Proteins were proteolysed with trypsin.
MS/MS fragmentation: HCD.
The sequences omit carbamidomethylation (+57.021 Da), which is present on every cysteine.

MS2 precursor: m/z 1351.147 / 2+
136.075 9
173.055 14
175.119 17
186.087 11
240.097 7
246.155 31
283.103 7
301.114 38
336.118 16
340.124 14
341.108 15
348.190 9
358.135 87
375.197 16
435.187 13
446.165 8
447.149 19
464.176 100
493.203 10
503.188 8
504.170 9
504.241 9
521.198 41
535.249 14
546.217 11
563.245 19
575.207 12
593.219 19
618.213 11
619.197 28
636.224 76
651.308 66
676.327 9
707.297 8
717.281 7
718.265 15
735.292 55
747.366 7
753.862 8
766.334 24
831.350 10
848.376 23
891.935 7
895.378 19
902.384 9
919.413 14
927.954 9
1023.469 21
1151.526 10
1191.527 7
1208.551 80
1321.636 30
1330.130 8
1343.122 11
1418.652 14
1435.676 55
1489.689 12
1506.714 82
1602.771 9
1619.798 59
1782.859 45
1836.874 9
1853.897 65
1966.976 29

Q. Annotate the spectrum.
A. y1 +R at 175.12, y2 +A at 246.16, y3 +E at 375.20, y4 +E at 504.24, y5 +F at 651.31, y6 +D at 766.33, y7 +E at 895.38, y8 +K at 1023.47, y9 +Q at 1151.53, y10 +G at 1208.55, y11 +I at 1321.64, y12 +N at 1435.68, y13 +A at 1506.71, y13 2+ at 753.86, y14 +L at 1619.80, y15 +Y at 1782.86, y15 2+ at 891.94, y16 +A at 1853.90, y17 +I at 1966.98, b1 +[+43.0058]-E at 173.06, b2 +Q at 301.11, b3 +G at 358.14, b4 +Y at 521.20, b5 +D at 636.22, b6 +V at 735.29, b7 +I at 848.38, b8 +A at 919.41, y10-NH3 at 1191.53, y12-NH3 at 1418.65, y13-NH3 at 1489.69, y14-NH3 at 1602.77, y16-NH3 at 1836.87, b2-H2O at 283.10, b3-H2O at 340.12, b3-NH3 at 341.11, b4-H2O at 503.19, b4-NH3 at 504.17, b5-H2O at 618.21, b5-NH3 at 619.20, b6-H2O at 717.28, b6-NH3 at 718.27, b7-NH3 at 831.35, b8-NH3 at 902.38, a4 at 493.20, a6 at 707.30, int(QG) at 186.09, int(GYD) at 336.12, int(IAY) at 348.19, int(GYDV) at 435.19, int(QGYD) at 464.18, immonium Y at 136.08

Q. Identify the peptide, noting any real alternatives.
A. [+43.0058]-EQGYDVIAYLANIGQKEDFEEAR
Posterior probability: 0.99

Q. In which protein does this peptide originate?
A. Argininosuccinate synthase (ASS1, P00966), residues 26 to 48.